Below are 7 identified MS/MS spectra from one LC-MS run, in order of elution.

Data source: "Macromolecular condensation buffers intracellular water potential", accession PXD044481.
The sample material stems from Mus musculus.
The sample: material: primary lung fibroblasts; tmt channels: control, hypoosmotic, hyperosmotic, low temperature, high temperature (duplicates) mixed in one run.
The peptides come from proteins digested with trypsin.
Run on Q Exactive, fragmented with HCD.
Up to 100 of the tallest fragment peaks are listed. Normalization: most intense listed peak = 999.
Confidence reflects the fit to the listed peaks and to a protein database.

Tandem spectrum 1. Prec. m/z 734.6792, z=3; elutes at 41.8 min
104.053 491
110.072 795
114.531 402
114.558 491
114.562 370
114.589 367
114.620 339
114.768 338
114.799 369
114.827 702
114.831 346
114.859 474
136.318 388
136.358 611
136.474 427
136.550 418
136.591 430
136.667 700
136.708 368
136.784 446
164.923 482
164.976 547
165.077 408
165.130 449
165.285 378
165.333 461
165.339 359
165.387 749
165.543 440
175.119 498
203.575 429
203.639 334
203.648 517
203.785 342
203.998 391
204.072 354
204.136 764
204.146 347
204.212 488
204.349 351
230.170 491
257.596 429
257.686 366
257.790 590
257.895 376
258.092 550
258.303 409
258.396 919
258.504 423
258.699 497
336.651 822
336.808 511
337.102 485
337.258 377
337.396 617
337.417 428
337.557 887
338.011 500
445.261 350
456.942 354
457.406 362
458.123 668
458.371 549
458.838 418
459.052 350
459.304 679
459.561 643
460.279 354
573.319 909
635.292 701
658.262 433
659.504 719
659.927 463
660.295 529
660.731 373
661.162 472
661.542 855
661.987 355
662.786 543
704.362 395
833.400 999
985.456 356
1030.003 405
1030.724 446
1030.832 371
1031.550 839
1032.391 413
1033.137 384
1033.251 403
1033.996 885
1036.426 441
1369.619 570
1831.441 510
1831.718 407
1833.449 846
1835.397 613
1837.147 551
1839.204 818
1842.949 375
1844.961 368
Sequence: (+229.16)-SQQMEPSAEGGHVC(+57.02)TAQR
How sure: 90%
Peaks accounted for:
m/z 833.400: b5
m/z 573.319: b3
m/z 110.072: H immonium
m/z 635.292: y5
m/z 1369.619: y13
m/z 175.119: y1
m/z 104.053: M immonium
m/z 230.170: intact tag
m/z 704.362: b4
m/z 985.456: y9
m/z 445.261: b2

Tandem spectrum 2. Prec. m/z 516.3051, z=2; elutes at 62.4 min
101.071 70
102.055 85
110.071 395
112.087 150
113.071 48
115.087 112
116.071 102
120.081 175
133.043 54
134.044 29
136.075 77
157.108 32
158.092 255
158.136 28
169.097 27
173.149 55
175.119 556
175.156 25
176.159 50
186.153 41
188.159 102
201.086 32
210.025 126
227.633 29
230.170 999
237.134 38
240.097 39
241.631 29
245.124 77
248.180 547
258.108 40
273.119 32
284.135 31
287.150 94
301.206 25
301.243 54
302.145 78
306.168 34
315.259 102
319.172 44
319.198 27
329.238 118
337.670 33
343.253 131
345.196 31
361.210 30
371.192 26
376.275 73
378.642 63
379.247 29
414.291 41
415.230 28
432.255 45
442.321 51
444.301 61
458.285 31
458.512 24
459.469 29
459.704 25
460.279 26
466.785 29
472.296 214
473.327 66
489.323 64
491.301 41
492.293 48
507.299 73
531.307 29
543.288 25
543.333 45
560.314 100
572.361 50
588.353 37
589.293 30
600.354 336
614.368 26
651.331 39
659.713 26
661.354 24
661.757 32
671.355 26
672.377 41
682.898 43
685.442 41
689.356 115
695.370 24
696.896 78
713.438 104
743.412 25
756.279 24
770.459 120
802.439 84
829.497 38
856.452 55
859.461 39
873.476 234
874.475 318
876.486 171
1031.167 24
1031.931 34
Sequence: (+229.16)-LEQLGSR
How sure: 99%
Peaks accounted for:
m/z 230.170: intact tag
m/z 175.119: y1
m/z 600.354: b3
m/z 158.092: y1-NH3
m/z 472.296: b2
m/z 112.087: R-NH3 immonium
m/z 343.253: b1
m/z 770.459: b5
m/z 689.356: y6
m/z 713.438: b4
m/z 315.259: a1
m/z 560.314: y5
m/z 102.055: E immonium
m/z 302.145: y3-NH3
m/z 245.124: y2-NH3
m/z 507.299: parent-H2O²⁺
m/z 101.071: Q immonium
m/z 444.301: a2
m/z 572.361: a3
m/z 432.255: y4
m/z 319.172: y3
m/z 685.442: a4
m/z 157.108: y1-H2O
m/z 415.230: y4-NH3
m/z 371.192: internal-EQL
m/z 543.288: y5-NH3

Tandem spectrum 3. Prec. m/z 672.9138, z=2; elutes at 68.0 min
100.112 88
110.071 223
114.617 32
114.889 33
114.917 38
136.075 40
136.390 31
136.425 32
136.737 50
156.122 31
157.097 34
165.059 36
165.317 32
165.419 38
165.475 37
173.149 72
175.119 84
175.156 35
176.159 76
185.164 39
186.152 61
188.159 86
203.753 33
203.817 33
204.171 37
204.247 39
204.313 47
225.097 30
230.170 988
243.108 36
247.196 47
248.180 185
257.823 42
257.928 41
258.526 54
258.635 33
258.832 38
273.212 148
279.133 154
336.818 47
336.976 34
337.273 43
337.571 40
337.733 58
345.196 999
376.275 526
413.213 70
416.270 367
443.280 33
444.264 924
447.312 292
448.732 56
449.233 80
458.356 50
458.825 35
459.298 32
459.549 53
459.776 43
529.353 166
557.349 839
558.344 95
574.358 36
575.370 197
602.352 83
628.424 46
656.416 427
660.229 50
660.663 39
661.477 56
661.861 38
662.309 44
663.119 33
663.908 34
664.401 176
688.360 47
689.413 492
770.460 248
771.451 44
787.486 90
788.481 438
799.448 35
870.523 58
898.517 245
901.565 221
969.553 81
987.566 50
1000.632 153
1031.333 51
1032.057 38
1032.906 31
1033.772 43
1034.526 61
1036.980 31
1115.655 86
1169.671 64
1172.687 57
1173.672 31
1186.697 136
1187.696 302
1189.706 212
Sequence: (+229.16)-DVIVNQAK(+229.16)
How sure: 99%
Peaks accounted for:
m/z 345.196: b1
m/z 230.170: intact tag
m/z 444.264: b2
m/z 557.349: b3
m/z 376.275: y1
m/z 689.413: y4
m/z 788.481: y5
m/z 656.416: b4
m/z 416.270: a2
m/z 447.312: y2
m/z 770.460: b5
m/z 898.517: b6
m/z 901.565: y6
m/z 575.370: y3
m/z 664.401: parent-NH3²⁺
m/z 529.353: a3
m/z 1000.632: y7
m/z 558.344: y3-NH3
m/z 969.553: b7
m/z 413.213: internal-VNQA
m/z 870.523: a6
m/z 628.424: a4
m/z 771.451: y5-NH3
m/z 243.108: internal-NQ
m/z 663.908: parent-H2O²⁺

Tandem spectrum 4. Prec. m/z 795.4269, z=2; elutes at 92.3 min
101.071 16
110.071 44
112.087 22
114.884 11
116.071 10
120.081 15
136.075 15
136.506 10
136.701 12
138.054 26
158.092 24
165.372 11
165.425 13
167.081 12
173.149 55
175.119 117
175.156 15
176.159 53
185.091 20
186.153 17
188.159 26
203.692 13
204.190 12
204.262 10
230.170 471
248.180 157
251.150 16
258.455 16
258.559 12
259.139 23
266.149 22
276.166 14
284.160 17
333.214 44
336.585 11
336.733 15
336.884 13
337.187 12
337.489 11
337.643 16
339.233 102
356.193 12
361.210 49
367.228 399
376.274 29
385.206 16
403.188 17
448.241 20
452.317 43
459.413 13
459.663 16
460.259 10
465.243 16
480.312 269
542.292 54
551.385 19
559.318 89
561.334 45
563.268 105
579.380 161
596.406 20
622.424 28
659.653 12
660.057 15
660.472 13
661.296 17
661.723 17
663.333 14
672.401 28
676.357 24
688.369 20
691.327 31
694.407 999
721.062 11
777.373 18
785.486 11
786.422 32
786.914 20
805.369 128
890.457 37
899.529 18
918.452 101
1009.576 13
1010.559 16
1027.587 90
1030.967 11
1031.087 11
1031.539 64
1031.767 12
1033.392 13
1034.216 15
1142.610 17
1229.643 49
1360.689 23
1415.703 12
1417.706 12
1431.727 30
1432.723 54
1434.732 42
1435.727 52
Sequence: (+229.16)-MSDQNIIPSVTR
How sure: 99%
Peaks accounted for:
m/z 230.170: intact tag
m/z 805.369: b5
m/z 175.119: y1
m/z 563.268: b3
m/z 918.452: b6
m/z 1027.587: y9
m/z 559.318: y5
m/z 1031.539: b7
m/z 542.292: y5-NH3
m/z 361.210: b1
m/z 1229.643: y11
m/z 333.214: a1
m/z 890.457: a6
m/z 786.422: parent-H2O²⁺
m/z 691.327: b4
m/z 672.401: y6
m/z 158.092: y1-NH3
m/z 259.139: y2-NH3
m/z 266.149: internal-PSV-H2O
m/z 112.087: R-NH3 immonium
m/z 786.914: parent-NH3²⁺
m/z 448.241: b2
m/z 899.529: y8
m/z 777.373: a5
m/z 1142.610: y10
m/z 284.160: internal-PSV
m/z 385.206: internal-PSVT
m/z 101.071: Q immonium
m/z 1010.559: y9-NH3
m/z 663.333: a4
m/z 276.166: y2
m/z 1009.576: y9-H2O
m/z 356.193: internal-QNI
m/z 785.486: y7

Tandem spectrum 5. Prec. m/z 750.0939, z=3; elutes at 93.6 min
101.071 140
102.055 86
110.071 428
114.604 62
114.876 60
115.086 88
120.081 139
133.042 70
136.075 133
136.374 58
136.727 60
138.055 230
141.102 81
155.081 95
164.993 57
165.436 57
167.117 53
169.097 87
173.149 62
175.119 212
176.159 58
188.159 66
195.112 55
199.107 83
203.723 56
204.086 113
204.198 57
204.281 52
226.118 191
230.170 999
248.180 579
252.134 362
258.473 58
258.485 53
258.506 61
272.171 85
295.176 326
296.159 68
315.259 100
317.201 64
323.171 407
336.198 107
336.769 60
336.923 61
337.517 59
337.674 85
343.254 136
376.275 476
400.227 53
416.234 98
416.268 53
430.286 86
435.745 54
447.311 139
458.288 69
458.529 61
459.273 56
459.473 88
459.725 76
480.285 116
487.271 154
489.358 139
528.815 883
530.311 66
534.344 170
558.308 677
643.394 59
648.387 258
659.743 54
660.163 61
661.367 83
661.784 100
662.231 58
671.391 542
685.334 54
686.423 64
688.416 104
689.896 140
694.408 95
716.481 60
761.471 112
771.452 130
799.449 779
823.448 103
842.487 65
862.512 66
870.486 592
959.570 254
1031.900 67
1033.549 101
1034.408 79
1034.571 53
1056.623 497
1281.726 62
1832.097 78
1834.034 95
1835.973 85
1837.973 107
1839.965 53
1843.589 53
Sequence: (+229.16)-GEAALQAPPGAPPTLNSAK(+229.16)
How sure: 99%
Peaks accounted for:
m/z 230.170: intact tag
m/z 528.815: y8²⁺
m/z 799.449: b6
m/z 558.308: b4
m/z 870.486: b7
m/z 671.391: b5
m/z 1056.623: y8
m/z 376.275: y1
m/z 323.171: internal-APPG
m/z 252.134: internal-PPG
m/z 648.387: y4
m/z 959.570: y7
m/z 226.118: internal-PGA
m/z 534.344: y3
m/z 487.271: b3
m/z 101.071: Q immonium
m/z 689.896: y12²⁺
m/z 447.311: y2
m/z 771.452: a6
m/z 480.285: y7²⁺
m/z 761.471: y5
m/z 416.234: b2
m/z 155.081: internal-PG
m/z 169.097: internal-AP
m/z 102.055: E immonium
m/z 430.286: y2-NH3
m/z 199.107: internal-PT
m/z 141.102: internal-AP-CO
m/z 296.159: internal-PPT
m/z 862.512: y6
m/z 530.311: a4
m/z 842.487: a7
m/z 1281.726: y11
m/z 643.394: a5
m/z 459.273: a3
m/z 195.112: internal-PP
m/z 167.117: internal-PP-CO

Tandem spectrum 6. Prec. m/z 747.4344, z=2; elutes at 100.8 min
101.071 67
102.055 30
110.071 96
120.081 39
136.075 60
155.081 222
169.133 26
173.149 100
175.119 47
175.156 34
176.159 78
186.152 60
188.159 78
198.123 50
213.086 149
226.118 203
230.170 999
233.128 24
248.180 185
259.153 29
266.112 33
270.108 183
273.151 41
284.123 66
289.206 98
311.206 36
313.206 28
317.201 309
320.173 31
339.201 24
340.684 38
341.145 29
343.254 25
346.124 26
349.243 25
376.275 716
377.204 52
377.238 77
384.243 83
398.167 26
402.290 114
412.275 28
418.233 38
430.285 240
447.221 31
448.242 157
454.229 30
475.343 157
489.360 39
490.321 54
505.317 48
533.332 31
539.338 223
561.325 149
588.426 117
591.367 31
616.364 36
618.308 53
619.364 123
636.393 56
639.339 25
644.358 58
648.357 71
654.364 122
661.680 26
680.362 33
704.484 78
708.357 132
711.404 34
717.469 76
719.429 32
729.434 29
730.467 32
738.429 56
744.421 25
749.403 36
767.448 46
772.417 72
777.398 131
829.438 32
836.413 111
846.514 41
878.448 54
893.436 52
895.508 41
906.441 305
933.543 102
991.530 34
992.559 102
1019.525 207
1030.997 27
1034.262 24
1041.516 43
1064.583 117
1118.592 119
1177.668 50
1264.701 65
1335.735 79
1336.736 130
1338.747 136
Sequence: (+229.16)-SIMSEELVK(+229.16)
How sure: 99%
Peaks accounted for:
m/z 230.170: intact tag
m/z 376.275: y1
m/z 317.201: b1
m/z 906.441: b6
m/z 430.285: b2
m/z 1019.525: b7
m/z 475.343: y2
m/z 561.325: b3
m/z 777.398: b5
m/z 1118.592: b8
m/z 588.426: y3
m/z 1064.583: y7
m/z 402.290: a2
m/z 933.543: y6
m/z 289.206: a1
m/z 717.469: y4
m/z 648.357: b4
m/z 738.429: parent-H2O²⁺
m/z 878.448: a6
m/z 1177.668: y8
m/z 846.514: y5
m/z 749.403: a5
m/z 991.530: a7
m/z 533.332: a3
m/z 102.055: E immonium
m/z 412.275: b2-H2O
m/z 346.124: internal-SEE
Probably mixed in: (+229.16)-M(+15.99)APYQGPDAAPGALDYK(+229.16), charge 3, m/z 747.05; its peaks: b2 448.242, y2 539.338, y3 654.364, b4 708.357, y4 767.448, b5 836.413, b6 893.436, y6 895.508, y7 992.559

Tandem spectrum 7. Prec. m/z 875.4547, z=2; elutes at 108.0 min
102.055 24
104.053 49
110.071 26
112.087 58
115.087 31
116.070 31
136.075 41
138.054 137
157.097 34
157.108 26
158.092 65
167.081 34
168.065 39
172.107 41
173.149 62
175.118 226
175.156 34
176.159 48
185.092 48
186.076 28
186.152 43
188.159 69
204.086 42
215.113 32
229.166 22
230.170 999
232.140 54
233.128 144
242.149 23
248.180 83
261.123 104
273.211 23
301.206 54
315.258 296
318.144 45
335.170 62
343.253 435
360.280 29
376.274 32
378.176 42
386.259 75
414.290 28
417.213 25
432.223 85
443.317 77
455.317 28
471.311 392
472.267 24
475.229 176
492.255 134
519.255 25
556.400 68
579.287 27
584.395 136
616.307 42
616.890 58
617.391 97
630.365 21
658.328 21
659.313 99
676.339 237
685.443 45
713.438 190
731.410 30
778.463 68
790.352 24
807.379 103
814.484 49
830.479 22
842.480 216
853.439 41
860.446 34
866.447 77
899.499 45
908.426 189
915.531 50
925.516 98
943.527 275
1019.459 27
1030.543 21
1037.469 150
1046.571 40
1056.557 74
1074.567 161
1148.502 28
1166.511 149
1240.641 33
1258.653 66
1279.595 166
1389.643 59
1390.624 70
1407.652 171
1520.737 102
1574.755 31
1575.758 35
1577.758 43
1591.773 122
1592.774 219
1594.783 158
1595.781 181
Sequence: (+229.16)-LQLEETMPSPYGR
How sure: 99%
Peaks accounted for:
m/z 230.170: intact tag
m/z 343.253: b1
m/z 471.311: b2
m/z 315.258: a1
m/z 943.527: b6
m/z 676.339: y6
m/z 175.118: y1
m/z 842.480: b5
m/z 713.438: b4
m/z 908.426: y8
m/z 475.229: y4-NH3
m/z 1407.652: y12
m/z 1279.595: y11
m/z 1074.567: b7
m/z 1037.469: y9
m/z 1166.511: y10
m/z 233.128: internal-PY-CO
m/z 584.395: b3
m/z 492.255: y4
m/z 261.123: internal-PY
m/z 807.379: y7
m/z 659.313: y6-NH3
m/z 925.516: b6-H2O
m/z 443.317: a2
m/z 866.447: parent-H2O²⁺
m/z 1056.557: b7-H2O
m/z 1390.624: y12-NH3
m/z 556.400: a3
m/z 1258.653: b9
m/z 158.092: y1-NH3
m/z 1389.643: y12-H2O
m/z 112.087: R-NH3 immonium
m/z 232.140: y2
m/z 915.531: a6
m/z 814.484: a5
m/z 104.053: M immonium
m/z 185.092: internal-PS
m/z 318.144: internal-PYG
m/z 685.443: a4
m/z 378.176: y3-NH3
m/z 136.075: Y immonium
m/z 1046.571: a7
m/z 157.097: internal-PS-CO
m/z 167.081: internal-PS-H2O
m/z 1240.641: b9-H2O
m/z 215.113: y2-NH3
m/z 1148.502: y10-H2O
m/z 579.287: y5
m/z 1019.459: y9-H2O
m/z 157.108: y1-H2O
m/z 102.055: E immonium
m/z 790.352: y7-NH3
m/z 242.149: internal-QL
m/z 658.328: y6-H2O